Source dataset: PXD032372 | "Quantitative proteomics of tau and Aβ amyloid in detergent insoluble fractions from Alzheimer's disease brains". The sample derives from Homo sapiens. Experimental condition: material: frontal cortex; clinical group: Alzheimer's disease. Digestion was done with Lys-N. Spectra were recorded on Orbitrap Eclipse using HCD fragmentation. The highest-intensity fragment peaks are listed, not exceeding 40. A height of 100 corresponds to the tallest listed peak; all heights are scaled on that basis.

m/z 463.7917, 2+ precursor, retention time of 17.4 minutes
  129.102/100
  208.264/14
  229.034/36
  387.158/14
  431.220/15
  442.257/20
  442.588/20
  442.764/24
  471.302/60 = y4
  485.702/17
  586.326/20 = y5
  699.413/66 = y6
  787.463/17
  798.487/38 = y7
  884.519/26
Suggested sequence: KVIDPKRA (confidence 0.99)
Modified residues: none
Chemical formula: C41H75N13O11
Calculated mass: 925.5709 Da
Taxon: Homo sapiens